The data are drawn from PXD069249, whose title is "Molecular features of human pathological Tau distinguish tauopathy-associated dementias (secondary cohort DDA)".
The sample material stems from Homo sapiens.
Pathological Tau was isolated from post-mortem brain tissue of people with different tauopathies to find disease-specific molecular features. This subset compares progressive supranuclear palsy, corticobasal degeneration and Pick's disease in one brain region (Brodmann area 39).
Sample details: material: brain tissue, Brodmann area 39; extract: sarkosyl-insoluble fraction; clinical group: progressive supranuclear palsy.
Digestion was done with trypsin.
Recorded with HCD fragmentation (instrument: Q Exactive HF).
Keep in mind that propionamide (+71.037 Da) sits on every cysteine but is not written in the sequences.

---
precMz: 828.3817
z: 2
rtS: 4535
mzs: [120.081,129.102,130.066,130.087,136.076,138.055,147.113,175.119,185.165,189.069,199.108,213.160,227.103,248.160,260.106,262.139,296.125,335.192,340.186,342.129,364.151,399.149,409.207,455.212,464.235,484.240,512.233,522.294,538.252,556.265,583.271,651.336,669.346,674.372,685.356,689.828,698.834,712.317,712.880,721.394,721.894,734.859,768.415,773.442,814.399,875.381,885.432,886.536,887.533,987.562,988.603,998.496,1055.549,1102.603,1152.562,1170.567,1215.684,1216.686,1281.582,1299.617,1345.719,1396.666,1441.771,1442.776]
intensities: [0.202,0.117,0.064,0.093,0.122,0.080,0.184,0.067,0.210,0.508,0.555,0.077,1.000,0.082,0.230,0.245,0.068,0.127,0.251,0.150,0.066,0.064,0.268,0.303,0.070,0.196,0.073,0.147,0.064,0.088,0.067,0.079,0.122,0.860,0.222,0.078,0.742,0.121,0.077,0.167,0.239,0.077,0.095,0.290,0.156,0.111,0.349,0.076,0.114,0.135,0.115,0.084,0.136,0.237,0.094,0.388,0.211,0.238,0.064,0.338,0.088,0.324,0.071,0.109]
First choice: MGAPES[+27.9949]GLAEYLFDK
Posterior probability: 90%
Formula: C74H110N16O25S; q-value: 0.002; Taxon: Homo sapiens; Order not fixed by the main ion series: M1-G2, G7-L8
Assignments: 120.081 [immonium F] | 129.102 [y1-H2O] | 130.087 [y1-NH3] | 136.076 [immonium Y] | 147.113 [y1] | 189.069 [b2] | 260.106 [b3] | 262.139 [y2] | 342.129 [internal PES[+27.9949]] | 364.151 [internal AEY] | 399.149 [internal PES[+27.9949]G] | 409.207 [y3] | 512.233 [internal PES[+27.9949]GL] | 522.294 [y4] | 583.271 [internal PES[+27.9949]GLA] | 685.356 [y5] | 689.828 [y12-H2O²⁺] | 698.834 [y12²⁺] | 814.399 [y6] | 885.432 [y7] | 1055.549 [y9] | 1152.562 [y10-H2O] | 1170.567 [y10] | 1299.617 [y11] | 1396.666 [y12]